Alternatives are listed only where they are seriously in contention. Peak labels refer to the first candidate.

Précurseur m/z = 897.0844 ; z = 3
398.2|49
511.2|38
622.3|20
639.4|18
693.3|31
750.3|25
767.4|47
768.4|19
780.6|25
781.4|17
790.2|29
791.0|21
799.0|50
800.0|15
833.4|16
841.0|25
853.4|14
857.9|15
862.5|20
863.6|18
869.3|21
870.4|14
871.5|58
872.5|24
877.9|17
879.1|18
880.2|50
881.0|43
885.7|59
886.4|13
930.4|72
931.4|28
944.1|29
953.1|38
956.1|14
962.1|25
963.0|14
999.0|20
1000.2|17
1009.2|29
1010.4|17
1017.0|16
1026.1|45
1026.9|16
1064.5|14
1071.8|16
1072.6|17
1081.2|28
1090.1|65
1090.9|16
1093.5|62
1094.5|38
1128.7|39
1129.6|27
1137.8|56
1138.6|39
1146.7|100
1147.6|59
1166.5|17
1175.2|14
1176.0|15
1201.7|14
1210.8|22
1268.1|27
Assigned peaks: y4 at 398.2, y5 at 511.2, y6-NH3 at 622.3, y6 at 639.4, b6 at 693.3, y7-NH3 at 750.3, y7 at 767.4, y7 isotope at 768.4, b14++ at 799.0, y14++ at 841.0, a8 or y22-H2O+++ at 853.4, b15-H2O++ at 871.5, b15++ at 880.2, y8 at 930.4, y8 isotope at 931.4, b16++ at 962.1, y17++ at 999.0, b17-H2O++ at 1017.0, b17++ at 1026.1, b18++ at 1090.1, y9 at 1093.5, y9 isotope at 1094.5, b19++ at 1146.7, b20++ at 1175.2, b21-H2O++ at 1201.7, b21++ at 1210.8
Matches:
  LVTHEISTQTDDQQYYQQLGANH [confident]
Modified residues: none
Calculated monoisotopic mass: 2688.2416 Da
Precursor mass error: -3.8 ppm
Cleavages seen: 10 of 22
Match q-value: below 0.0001
Precursor neutral mass: 2688.231 Da
Order not fixed by the main ion series: L1-I6, S7-Q9, T10-Q14, N22-H23

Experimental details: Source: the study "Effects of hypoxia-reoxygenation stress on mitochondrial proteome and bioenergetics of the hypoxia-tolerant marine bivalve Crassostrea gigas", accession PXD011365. Taxonomy: Magallana gigas. Sample details: material: gill mitochondria; extract: phosphoprotein-enriched mitochondrial proteins. The digest was prepared with trypsin. Expect fragment mass errors of up to 0.5 m/z.